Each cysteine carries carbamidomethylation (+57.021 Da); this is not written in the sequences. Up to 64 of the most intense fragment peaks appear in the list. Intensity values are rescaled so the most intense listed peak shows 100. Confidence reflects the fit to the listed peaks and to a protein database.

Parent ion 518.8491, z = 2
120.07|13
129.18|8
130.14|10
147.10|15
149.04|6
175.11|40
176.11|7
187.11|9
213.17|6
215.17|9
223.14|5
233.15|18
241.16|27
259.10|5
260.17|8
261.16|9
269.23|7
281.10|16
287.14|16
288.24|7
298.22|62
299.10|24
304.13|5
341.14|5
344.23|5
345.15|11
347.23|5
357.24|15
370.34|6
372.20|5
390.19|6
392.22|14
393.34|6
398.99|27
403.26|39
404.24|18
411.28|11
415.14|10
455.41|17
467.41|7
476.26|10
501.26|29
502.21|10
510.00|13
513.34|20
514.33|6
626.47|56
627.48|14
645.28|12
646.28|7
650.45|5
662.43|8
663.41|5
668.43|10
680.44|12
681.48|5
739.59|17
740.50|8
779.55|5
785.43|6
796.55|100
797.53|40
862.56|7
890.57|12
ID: [Formyl]-VIGLLRPLK
Confidence: 80%
Alternatives: something unlisted, 20%
Measured neutral mass: 1035.684 Da
Annotated peaks: 147.10 is y1; 260.17 is y2; 357.24 is y3; 513.34 is y4; 626.47 is y5; 739.59 is y6; 370.34 is y6++; 796.55 is y7; 398.99 is y7++; 455.41 is y8++; 241.16 is b2; 298.22 is b3; 411.28 is b4; 680.44 is b6; 890.57 is b8; 129.18 is y1-H2O; 130.14 is y1-NH3; 779.55 is y7-NH3; 223.14 is b2-H2O; 662.43 is b6-H2O; 213.17 is a2; 862.56 is a8; 510.00 is precursor-H2O++; 514.33 is y4 isotope; 627.48 is y5 isotope; 681.48 is b6 isotope; 740.50 is y6 isotope; 797.53 is y7 isotope

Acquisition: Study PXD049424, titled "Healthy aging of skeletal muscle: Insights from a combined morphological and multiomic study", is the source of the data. Organism of origin: Homo sapiens. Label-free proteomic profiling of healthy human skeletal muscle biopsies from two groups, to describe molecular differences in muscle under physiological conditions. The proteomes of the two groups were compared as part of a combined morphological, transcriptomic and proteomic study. Sample details: material: skeletal muscle biopsy; clinical group: healthy (no neuromuscular disorder); extract: whole tissue protein lysate, tryptic digest. Enzymatic digestion was performed using trypsin. Tandem mass spectra were obtained on Orbitrap Fusion Lumos by means of HCD fragmentation. Fragment m/z values are accurate only to about 0.5.